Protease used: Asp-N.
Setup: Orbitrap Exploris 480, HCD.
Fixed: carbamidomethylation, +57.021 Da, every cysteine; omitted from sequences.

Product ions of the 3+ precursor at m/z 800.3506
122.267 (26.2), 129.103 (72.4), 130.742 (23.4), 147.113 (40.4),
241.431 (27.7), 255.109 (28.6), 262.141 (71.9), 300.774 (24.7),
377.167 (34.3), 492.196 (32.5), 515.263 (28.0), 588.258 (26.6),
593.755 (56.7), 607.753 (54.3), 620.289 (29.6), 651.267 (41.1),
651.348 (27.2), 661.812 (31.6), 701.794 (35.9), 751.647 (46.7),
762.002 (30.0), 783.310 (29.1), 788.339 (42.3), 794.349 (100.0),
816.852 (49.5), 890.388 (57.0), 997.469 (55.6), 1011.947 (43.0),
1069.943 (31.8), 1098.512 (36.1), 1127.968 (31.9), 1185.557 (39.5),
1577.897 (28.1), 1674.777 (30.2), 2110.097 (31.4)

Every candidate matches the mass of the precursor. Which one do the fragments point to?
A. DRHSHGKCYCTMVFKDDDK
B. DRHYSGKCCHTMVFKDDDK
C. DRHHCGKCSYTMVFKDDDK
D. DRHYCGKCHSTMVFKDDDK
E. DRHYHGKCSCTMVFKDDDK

DRHYCGKCHSTMVFKDDDK, labeled D.

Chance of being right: 0.99
Peak labels: 129.103 y1-H2O, 147.113 y1, 255.109 b2-NH3, 262.141 y2, 377.167 y3, 492.196 y4, 607.753 b9++, 620.289 y5, 651.267 b10++, 661.812 y11++, 701.794 b11++, 794.349 prec-H2O+++, 816.852 b13++, 890.388 b14++, 997.469 y8, 1011.947 b16++, 1098.512 y9, 1185.557 y10